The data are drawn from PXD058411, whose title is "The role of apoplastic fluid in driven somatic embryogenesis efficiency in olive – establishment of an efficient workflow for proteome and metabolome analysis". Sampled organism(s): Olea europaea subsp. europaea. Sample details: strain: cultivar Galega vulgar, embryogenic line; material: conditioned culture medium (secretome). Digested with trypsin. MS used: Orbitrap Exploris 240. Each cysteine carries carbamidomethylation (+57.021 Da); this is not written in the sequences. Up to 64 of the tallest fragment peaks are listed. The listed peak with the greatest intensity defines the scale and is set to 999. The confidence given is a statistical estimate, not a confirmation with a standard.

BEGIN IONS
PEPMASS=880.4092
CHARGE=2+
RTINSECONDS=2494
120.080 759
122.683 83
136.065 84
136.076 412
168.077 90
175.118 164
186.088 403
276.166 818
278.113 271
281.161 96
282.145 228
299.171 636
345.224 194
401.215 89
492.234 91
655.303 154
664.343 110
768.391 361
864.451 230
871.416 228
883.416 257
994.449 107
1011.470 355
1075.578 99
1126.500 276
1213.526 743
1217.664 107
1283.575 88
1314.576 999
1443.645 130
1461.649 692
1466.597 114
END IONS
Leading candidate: QGLFTSDQDLYTDTR
Confidence: firm, 99%
Formula: C75H114N20O29; Calculated mass: 1758.8061 Da; Precursor error: -1.3 ppm; Bond coverage: 12 of 14; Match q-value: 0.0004; From protein: Peroxidase (OLEA9_A080479, A0A8S0PG50); Protein positions: 290-304; Organism: Olea europaea
Assigned peaks: [(175.118, "y1 +R"), (276.166, "y2 +T"), (492.234, "y4 +TD"), (655.303, "y5 +Y"), (768.391, "y6 +L"), (883.416, "y7 +D"), (1011.470, "y8 +Q"), (1126.500, "y9 +D"), (1213.526, "y10 +S"), (1314.576, "y11 +T"), (1461.649, "y12 +F"), (186.088, "b2 +QG"), (299.171, "b3 +L"), (994.449, "y8-NH3"), (1443.645, "y12-H2O"), (168.077, "b2-H2O"), (281.161, "b3-H2O"), (282.145, "b3-NH3"), (120.080, "Imm-F"), (136.076, "Imm-Y")]